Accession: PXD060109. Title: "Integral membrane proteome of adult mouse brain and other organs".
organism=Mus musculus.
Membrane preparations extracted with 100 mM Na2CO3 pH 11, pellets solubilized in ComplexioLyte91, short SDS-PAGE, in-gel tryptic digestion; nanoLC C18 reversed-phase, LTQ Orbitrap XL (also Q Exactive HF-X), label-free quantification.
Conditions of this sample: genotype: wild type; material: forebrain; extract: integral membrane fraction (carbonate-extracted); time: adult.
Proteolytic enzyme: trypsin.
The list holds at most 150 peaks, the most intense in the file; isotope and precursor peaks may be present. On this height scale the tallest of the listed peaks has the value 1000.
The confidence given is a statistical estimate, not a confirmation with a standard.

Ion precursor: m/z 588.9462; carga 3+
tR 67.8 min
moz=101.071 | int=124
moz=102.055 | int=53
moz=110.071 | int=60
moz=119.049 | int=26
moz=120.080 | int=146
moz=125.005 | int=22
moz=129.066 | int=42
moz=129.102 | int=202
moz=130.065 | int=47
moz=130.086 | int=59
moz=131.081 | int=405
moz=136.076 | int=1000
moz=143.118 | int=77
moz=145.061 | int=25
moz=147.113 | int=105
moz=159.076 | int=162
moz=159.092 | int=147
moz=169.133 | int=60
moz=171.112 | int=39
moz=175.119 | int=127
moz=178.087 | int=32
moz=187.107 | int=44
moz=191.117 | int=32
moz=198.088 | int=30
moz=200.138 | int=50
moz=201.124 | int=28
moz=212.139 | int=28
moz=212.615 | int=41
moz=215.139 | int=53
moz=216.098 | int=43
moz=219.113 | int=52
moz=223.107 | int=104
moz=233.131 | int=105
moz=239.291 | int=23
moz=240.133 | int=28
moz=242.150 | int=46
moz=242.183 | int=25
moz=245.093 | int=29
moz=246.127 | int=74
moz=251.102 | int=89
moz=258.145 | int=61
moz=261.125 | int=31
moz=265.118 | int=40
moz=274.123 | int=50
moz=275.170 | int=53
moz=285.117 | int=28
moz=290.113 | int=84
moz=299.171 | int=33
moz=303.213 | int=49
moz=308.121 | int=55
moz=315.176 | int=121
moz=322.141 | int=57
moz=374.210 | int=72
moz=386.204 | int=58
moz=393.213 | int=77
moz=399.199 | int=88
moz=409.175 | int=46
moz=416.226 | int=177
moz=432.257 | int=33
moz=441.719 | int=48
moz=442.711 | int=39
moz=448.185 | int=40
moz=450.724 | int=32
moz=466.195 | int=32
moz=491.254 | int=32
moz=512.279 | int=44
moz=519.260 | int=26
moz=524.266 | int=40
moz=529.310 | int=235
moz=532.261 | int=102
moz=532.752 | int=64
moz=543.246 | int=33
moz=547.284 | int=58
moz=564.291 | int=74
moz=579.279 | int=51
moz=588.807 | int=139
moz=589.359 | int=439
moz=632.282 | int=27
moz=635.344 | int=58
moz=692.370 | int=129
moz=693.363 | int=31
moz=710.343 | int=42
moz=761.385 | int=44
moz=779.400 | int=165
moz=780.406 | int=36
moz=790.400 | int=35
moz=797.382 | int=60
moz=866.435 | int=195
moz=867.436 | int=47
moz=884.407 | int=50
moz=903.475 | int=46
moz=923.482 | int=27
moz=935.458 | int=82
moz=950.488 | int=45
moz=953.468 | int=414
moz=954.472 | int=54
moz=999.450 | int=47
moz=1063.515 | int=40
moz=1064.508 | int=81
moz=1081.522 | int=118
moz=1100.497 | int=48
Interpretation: SAYSGLQSSSYLM[Carbamidomethyl]SAR
Match confidence: 0.50
Not ruled out: none
Fragment annotation:
101.071 → imm Q
131.081 → a2
136.076 → imm Y
159.076 → b2
175.119 → y1
240.133 → int(SGL-H2O)
258.145 → int(SGL)
261.125 → y4++
290.113 → int(YSG-H2O)
299.171 → int(GLQ)
308.121 → int(YSG)
315.176 → y3-H2O
322.141 → b3
386.204 → int(SGLQ)
399.199 → y6++
409.175 → b4
442.711 → y7++
448.185 → b5-H2O
466.195 → b5
579.279 → b6
779.400 → y6-H2O
780.406 → y6-H2O iso1
797.382 → y6
866.435 → y7-H2O
867.436 → y7-H2O iso1
953.468 → y8-H2O
954.472 → y8-H2O iso1